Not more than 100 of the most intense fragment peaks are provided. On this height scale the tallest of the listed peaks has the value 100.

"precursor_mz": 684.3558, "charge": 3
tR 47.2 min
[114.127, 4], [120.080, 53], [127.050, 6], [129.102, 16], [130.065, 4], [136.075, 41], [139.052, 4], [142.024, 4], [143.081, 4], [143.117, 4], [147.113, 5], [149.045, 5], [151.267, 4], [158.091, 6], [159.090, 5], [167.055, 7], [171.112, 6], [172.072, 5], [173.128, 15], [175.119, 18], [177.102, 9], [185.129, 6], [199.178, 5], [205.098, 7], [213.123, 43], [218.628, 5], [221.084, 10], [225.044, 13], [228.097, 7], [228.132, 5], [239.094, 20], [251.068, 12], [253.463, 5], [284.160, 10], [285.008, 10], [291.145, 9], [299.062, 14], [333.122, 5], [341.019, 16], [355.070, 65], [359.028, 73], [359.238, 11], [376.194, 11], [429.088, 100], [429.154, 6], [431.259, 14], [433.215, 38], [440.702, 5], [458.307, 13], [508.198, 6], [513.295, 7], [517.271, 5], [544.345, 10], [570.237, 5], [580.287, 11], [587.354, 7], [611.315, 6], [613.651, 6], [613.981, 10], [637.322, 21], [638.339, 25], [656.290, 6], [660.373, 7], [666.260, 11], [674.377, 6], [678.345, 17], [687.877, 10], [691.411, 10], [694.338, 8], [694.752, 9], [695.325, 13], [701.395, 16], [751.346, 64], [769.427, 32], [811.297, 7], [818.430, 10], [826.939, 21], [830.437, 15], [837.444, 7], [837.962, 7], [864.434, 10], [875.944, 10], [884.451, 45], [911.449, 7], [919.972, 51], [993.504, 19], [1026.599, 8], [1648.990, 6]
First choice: [Formyl]-LAADDFRLKYENEVALR, probability 0.75
Neutral mass: 2050.046 Da
Labelled peaks:
120.080,immonium F
136.075,immonium Y
158.091,y1-17
175.119,y1
185.129,a2
213.123,b2
284.160,b3
359.238,y3
458.307,y4
587.354,y5
611.315,b10(2+)
613.651,y15(3+)
613.981,y15(3+) isotope
678.345,p-18(3+)
701.395,y6
769.427,y12(2+)
818.430,y13-17(2+)
826.939,y13(2+)
830.437,y7
875.944,y14-17(2+)
884.451,y14(2+)
911.449,y15-17(2+)
919.972,y15(2+)
993.504,y8

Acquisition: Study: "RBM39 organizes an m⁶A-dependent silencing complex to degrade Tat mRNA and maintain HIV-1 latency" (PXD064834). Material from Homo sapiens was analysed. Proteins were subjected to digestion with trypsin. The instrument was Orbitrap Fusion Lumos, and the fragmentation method was HCD.